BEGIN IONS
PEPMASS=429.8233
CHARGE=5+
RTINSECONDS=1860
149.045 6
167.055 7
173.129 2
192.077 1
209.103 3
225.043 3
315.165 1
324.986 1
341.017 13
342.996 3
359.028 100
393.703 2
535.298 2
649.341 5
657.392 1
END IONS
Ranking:
1. MQASYRDHVKEVQQLQGK [tentative, 60%]
Annotation: 315.17 is y3-NH3

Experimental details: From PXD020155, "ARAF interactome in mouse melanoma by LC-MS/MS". The sample under study is from Mus musculus. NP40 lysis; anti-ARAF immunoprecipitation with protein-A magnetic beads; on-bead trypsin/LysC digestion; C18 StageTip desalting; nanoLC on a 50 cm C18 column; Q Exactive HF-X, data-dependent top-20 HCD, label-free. Recorded for this sample: strain: NRAS-mutated mouse melanoma cells; material: cultured melanoma cells; medium: HAM F-12 with 10% fetal bovine serum; extract: anti-ARAF immunoprecipitation, on-bead tryptic digest. Digestion enzyme: trypsin. Setup: Q Exactive HF-X, HCD.